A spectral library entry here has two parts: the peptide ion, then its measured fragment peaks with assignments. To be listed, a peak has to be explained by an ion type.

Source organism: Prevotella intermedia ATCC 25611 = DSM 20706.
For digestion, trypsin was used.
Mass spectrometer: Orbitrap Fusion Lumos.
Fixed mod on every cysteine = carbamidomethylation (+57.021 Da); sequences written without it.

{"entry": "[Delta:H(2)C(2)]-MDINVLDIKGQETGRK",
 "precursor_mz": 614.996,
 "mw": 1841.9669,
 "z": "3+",
 "mass_to_charge": [129.102, 130.068, 130.086, 147.113, 158.063, 159.076, 186.124, 201.123, 214.119, 228.134, 229.118, 245.095, 273.091, 386.175, 442.232, 452.255, 500.217, 508.796, 566.312, 599.288, 622.853, 672.388, 718.385, 729.409, 775.407, 785.950, 903.501, 1016.579, 1131.613, 1132.618, 1244.697],
 "y": [96, 33, 13, 31, 13, 11, 20, 22, 12, 13, 20, 19, 97, 22, 14, 32, 31, 41, 20, 15, 38, 20, 12, 43, 100, 44, 30, 16, 14, 19, 15],
 "assignment": ["y1-H2O", "a1", "y1-NH3", "y1", "b1", "int TG", "int KG", "int DI-CO", "int NV", "int IN", "int DI", "a2", "b2", "b3", "int DINV", "y8 2+", "b4", "y9 2+", "y10 2+", "b5", "y11 2+", "y12 2+", "y6", "y13 2+", "y7", "y14 2+", "y8", "y9", "y10", "y10 13C", "y11"]}
ID confidence: very likely, 90%

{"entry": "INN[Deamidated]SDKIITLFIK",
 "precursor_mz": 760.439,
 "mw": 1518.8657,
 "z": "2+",
 "mass_to_charge": [120.080, 129.102, 130.086, 147.112, 200.139, 211.107, 215.139, 228.134, 233.165, 244.129, 260.197, 261.160, 310.212, 317.109, 328.224, 331.161, 362.207, 407.266, 446.187, 475.292, 520.348, 545.220, 589.363, 589.865, 621.397, 646.876, 673.317, 695.389, 703.899, 704.400, 734.481, 751.431, 768.382, 786.401, 847.564, 899.482, 975.663, 982.520, 1000.530, 1090.688, 1091.688, 1113.614, 1177.708, 1178.722, 1260.688, 1274.746, 1292.745],
 "y": [54, 78, 45, 100, 16, 20, 10, 29, 17, 13, 62, 15, 10, 10, 12, 9, 15, 38, 10, 12, 19, 10, 28, 30, 37, 44, 18, 19, 58, 63, 55, 10, 10, 21, 48, 11, 12, 14, 24, 11, 13, 11, 9, 11, 12, 9, 37],
 "assignment": ["immonium F", "y1-H2O", "y1-NH3", "y1", "a2", "b2-NH3", "int IT", "b2", "int LF-CO", "int DK", "y2", "int LF", "int IIT-H2O", "int NN[Deamidated]S", "int IIT", "int SDK", "int TLF", "y3", "int N[Deamidated]SDK", "int ITLF", "y4", "b5", "y10 2+", "y10 2+ 13C", "y5", "y11 2+", "b6", "y12-NH3 2+", "y12 2+", "y12 2+ 13C", "y6", "prec-H2O 2+", "b7-H2O", "b7", "y7", "b8", "y8", "b9-H2O", "b9", "y9", "y9 13C", "b10", "y10", "y10 13C", "b11", "y11-H2O", "y11"]}
ID confidence: near certain, 99%